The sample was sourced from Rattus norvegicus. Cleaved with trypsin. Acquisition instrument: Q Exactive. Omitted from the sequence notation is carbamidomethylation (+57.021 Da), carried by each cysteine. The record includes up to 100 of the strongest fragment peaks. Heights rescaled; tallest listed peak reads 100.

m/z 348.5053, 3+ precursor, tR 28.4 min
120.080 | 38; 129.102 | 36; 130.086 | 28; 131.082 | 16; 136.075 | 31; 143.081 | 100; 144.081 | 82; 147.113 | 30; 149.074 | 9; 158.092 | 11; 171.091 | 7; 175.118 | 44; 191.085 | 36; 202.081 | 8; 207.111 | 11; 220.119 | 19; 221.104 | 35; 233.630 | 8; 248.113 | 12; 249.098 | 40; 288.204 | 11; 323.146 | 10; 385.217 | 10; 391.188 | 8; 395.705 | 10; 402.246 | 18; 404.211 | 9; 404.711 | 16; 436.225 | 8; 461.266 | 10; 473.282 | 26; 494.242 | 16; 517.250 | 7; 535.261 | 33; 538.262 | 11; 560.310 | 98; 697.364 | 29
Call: SMQHSANLR
Probability correct: 0.99
Other possibilities: -
Mods: none; Formula: C41H70N16O14S; Precursor mass error: -3.6 ppm; Bond coverage: 6 of 8; Protein's organism: Rattus norvegicus; Measured neutral mass: 1042.494 Da
Marked peaks: 158.09 -> y1-NH3, 175.12 -> y1, 191.09 -> a2, 288.20 -> y2, 385.22 -> y3-NH3, 402.25 -> y3, 404.21 -> y7-H2O++, 404.71 -> y7-NH3++, 473.28 -> y4, 560.31 -> y5, 697.36 -> y6